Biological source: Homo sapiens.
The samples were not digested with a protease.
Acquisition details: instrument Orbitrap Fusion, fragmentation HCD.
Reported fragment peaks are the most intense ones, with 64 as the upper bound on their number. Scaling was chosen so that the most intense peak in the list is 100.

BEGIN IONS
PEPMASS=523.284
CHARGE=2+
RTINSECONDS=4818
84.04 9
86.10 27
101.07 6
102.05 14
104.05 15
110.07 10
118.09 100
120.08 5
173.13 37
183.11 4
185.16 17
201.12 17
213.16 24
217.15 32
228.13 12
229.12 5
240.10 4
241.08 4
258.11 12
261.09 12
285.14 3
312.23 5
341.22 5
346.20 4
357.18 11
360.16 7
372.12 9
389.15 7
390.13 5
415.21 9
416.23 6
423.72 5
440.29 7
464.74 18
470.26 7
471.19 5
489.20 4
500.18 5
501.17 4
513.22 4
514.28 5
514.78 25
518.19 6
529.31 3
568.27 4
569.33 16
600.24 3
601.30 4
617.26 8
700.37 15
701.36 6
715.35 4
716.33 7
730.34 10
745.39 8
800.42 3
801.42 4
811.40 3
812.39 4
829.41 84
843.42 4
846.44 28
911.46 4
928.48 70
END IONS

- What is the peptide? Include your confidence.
  VLVQEMEVV - 99%

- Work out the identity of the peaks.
  84.04	imm(E-H2O)
86.10	imm(L/I)
101.07	imm(Q)
102.05	imm(E)
104.05	imm(M)
118.09	y1
185.16	a2
213.16	b2
217.15	y2
228.13	internal-VQ
229.12	internal-EV
240.10	internal-QE-H2O
258.11	internal-QE
261.09	internal-EM
312.23	b3
341.22	internal-LVQ
346.20	y3
357.18	internal-VQE
360.16	internal-MEV
372.12	internal-EME-H2O
389.15	internal-QEM
390.13	internal-EME
440.29	b4
470.26	internal-LVQE
489.20	internal-EMEV
514.28	precursor-H2O^2+
514.78	precursor-NH3^2+
518.19	internal-QEME
569.33	b5
700.37	b6
716.33	y6-H2O
801.42	a7
811.40	b7-H2O
812.39	b7-NH3
829.41	b7
911.46	b8-NH3
928.48	b8
Probably co-isolated: SLTSEIHFL (2+, m/z 523.78): b2 201.12, y3 416.23, y4 529.31, y6 745.39, y7 846.44